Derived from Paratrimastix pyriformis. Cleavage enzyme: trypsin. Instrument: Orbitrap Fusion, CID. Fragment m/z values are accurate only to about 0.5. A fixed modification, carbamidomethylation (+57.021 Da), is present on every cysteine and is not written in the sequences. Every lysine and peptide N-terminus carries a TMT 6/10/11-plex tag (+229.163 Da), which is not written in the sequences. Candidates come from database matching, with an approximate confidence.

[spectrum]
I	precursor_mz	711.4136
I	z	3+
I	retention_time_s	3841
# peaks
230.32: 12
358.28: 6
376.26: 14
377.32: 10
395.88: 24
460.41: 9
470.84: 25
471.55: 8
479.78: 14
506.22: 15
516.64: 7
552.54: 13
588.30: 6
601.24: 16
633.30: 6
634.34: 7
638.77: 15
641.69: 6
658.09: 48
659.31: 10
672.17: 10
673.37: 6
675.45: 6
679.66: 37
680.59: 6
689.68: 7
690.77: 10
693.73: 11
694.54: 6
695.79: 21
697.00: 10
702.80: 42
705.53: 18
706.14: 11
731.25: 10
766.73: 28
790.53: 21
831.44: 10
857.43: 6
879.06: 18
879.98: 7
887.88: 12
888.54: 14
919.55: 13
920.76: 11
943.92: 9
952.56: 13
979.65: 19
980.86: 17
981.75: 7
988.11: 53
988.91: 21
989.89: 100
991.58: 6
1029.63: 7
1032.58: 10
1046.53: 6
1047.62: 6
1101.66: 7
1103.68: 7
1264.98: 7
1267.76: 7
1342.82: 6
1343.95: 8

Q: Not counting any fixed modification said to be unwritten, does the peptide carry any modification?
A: The answer is no.

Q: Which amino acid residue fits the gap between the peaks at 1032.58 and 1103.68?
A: Measured gap 71.10 versus residue mass 71.04: a match to alanine (A).

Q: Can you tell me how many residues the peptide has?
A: It has 14 residues.

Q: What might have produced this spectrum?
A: QNEAANTAALEGKK (very strong, 99%)

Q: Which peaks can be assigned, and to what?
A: 766.73 = y11²⁺, 470.84 = b7-H2O²⁺, 395.88 = y3²⁺, 695.79 = y9²⁺, 790.53 = y3, 879.06 = b13²⁺ or y13-H2O²⁺, 705.53 = parent-H2O³⁺, 601.24 = b3, 506.22 = b8-H2O²⁺, 638.77 = y8²⁺, 479.78 = b7²⁺, 376.26 = y1, 919.55 = y4, 552.54 = y6²⁺, 887.88 = y13²⁺, 672.17 = b4 or b11²⁺, 831.44 = y12²⁺, 731.25 = y10²⁺, 1032.58 = y5, 460.41 = y4²⁺, 1103.68 = y6, 1029.63 = b8, 1342.82 = b11, 857.43 = b6

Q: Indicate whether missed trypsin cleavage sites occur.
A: Missed cleavage count: 1; located after K13.

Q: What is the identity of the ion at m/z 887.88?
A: The peak at m/z 887.88 is y13²⁺: the last 13 residues (NEAANTAALEGKK), charge 2+.